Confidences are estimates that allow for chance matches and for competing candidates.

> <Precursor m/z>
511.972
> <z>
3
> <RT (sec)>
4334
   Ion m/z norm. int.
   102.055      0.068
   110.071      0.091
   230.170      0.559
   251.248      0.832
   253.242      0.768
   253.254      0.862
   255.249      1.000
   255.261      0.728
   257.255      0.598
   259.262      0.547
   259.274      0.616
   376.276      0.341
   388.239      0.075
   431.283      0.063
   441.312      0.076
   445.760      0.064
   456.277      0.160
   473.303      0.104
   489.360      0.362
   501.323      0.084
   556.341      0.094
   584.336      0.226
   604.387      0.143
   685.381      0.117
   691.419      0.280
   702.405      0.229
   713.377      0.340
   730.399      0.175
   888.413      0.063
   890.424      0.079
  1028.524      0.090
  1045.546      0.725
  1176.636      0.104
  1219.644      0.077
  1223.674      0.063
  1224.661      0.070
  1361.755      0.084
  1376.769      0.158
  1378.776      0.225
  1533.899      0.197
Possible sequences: {"(+229.16)-SRQELSDLK(+229.16)": "99%"}
Formula: C60[13C]8H118N16[15N]2O21; Backbone bonds with an ion: 6 of 8; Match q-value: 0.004; Precursor neutral mass: 1532.894 Da; Termini: one end was not made by the enzyme
Peak annotations:
* 376.276 = y_1
* 489.360 = y_2
* 604.387 = y_3
* 691.419 = y_4
* 473.303 = b_2
* 730.399 = b_4
* 1045.546 = b_7
* 456.277 = b_2-NH3
* 584.336 = b_3-NH3
* 713.377 = b_4-NH3
* 1028.524 = b_7-NH3
* 702.405 = a_4
* 1533.899 = p
* 102.055 = imm E
* 230.170 = cleaved tag

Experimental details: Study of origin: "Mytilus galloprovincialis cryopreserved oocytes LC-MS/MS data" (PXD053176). The sample under study is from Mytilus galloprovincialis. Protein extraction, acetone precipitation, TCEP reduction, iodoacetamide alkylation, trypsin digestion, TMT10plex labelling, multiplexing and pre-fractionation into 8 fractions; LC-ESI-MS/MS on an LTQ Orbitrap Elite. Conditions of this sample: material: oocytes; multiplexed conditions: seawater control, DMSO 1.5 M, ethylene glycol 1.5 M, each cryoprotectant with flash freezing or monitored slow freezing; fraction: 4. Cleavage enzyme: trypsin. The instrument used was LTQ Orbitrap Elite.